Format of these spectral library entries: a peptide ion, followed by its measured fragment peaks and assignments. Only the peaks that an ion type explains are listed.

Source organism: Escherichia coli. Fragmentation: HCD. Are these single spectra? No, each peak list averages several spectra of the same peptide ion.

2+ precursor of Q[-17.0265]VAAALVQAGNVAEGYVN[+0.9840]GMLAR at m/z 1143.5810
101.071   5 imm Q; 136.076   6 imm Y;
171.113   5 internal VA; 175.119   25 y1;
228.134   7 internal VQ; 246.157   9 y2;
254.151   7 a3; 282.145   31 b3;
325.188   19 a4; 342.216   4 y3-NH3;
353.183   96 b4; 359.241   5 y3;
396.227   5 a5; 424.220   100 b5;
537.304   30 b6; 547.303   68 y5;
636.375   6 b7; 662.330   19 y6;
761.405   7 y7; 981.485   14 y9;
1110.531   8 y10; 1181.567   21 y11;
1280.640   6 y12; 1451.699   19 y14;
1522.736   13 y15; 1633.779   7 y16-NH3;
1650.808   17 y16; 1749.854   7 y17
Confidence: 99%

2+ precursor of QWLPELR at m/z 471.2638
158.093   5 y1-NH3; 159.092   6 imm W;
175.119   26 y1; 199.108   4 internal PE-CO;
227.102   9 internal PE; 257.653   15 y4²⁺;
271.176   6 y2-NH3; 287.150   16 a2;
288.203   53 y2; 297.134   33 b2-H2O;
298.117   10 b2-NH3; 315.145   7 b2;
410.218   13 b3-H2O; 417.245   8 y3;
428.227   5 b3; 462.258   15 parent-H2O²⁺;
497.271   7 y4-NH3; 514.298   100 y4;
627.382   32 y5; 636.315   3 b5-H2O;
813.459   5 y6
Confidence: 99%